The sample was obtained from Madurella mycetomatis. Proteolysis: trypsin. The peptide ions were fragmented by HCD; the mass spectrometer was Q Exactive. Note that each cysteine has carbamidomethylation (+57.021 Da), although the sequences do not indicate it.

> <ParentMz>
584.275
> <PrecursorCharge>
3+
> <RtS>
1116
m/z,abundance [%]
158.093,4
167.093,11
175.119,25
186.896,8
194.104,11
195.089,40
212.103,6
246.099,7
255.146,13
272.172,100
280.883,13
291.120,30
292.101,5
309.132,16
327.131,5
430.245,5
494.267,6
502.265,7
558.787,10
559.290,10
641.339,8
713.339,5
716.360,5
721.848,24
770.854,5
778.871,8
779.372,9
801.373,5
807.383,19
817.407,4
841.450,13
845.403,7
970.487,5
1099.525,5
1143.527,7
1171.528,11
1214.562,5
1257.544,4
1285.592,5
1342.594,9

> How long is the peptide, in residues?
Length: 15 residues.

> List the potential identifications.
1. HGNPNDEESLRTEPR (confidence 99%)

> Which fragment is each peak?
272.172 is y2, 195.089 is b2, 291.120 is b3-H2O, 175.119 is y1, 721.848 is y12^2, 807.383 is y14^2, 309.132 is b3, 841.450 is y7-NH3, 255.146 is y2-NH3, 167.093 is a2, 559.290 is y9^2 iso1, 558.787 is y9^2, 779.372 is y13^2 iso1, 641.339 is y5-NH3, 778.871 is y13^2, 502.265 is y4, 494.267 is y8^2, 212.103 is internal NP, 292.101 is b3-NH3, 327.131 is internal PND, 1214.562 is y10-NH3, 713.339 is y12-NH3^2, 158.093 is y1-NH3

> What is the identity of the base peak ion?
m/z: 272.172 | Ion: y2 | Description: the last 2 residues (PR), charge 1+

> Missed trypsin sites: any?
1 (after R11).

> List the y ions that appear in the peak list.
y1, y2, y4, y8, y9, y12, y13 and y14.